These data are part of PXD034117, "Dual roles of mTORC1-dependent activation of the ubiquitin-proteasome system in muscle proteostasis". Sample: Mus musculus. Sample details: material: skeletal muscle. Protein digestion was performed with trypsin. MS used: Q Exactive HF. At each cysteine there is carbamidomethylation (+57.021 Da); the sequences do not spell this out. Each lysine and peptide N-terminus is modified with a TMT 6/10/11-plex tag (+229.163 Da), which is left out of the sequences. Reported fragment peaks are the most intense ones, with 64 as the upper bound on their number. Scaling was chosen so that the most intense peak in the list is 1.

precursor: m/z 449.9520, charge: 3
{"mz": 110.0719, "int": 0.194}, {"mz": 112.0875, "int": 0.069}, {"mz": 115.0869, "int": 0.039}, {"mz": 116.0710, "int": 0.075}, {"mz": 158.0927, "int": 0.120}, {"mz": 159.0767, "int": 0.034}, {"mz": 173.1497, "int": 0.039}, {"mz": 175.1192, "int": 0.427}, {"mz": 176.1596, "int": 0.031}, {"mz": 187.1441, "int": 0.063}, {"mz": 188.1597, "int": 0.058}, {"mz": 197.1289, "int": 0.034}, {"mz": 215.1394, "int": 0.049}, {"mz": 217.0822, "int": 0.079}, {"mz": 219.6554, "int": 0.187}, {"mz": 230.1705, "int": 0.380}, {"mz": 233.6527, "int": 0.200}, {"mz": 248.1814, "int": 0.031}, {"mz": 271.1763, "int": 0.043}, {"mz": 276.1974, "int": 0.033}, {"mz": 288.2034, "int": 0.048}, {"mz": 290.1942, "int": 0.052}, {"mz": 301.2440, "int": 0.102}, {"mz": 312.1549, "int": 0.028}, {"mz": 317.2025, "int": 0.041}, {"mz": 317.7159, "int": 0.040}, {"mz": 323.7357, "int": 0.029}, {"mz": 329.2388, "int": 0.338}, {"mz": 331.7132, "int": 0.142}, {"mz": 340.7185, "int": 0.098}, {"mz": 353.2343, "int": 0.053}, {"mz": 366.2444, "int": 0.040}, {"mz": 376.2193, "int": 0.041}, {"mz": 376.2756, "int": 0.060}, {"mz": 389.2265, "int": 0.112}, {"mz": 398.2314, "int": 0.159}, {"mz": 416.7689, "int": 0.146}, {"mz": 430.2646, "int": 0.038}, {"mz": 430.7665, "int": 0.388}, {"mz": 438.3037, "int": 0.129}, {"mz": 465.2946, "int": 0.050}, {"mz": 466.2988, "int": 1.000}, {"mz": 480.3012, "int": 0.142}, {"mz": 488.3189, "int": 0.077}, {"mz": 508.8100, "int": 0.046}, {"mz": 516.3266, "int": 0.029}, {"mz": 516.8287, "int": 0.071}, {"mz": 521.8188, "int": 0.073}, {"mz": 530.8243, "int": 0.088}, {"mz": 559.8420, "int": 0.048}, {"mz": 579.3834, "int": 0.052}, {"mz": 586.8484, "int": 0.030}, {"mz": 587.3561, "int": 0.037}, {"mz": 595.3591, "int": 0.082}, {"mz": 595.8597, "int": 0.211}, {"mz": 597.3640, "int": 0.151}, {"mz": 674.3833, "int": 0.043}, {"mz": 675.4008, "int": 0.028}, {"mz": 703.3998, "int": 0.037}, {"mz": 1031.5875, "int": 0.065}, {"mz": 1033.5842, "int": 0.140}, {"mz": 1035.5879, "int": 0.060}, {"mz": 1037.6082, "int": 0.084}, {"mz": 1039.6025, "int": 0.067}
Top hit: SKGEVTLR
Certainty: 0.99
Modifications: only the fixed ones | Monoisotopic mass: 1346.8287 Da | Precursor mass error: +4.0 ppm | Intensity explained: 29% | Measured neutral mass: 1346.834 Da
Marked peaks: imm. R-NH3 = 112.0875, y1-NH3+ = 158.0927, y1+ = 175.1192, cleaved tag = 230.1705, y2-NH3+ = 271.1763, y2+ = 288.2034, b1+ = 317.2025, b3++ = 366.2444, b4++ = 430.7665, b5++ = 480.3012, y4+ = 488.3189, y7++ = 516.3266, b6-H2O++ = 521.8188, b6++ = 530.8243, y6+ = 674.3833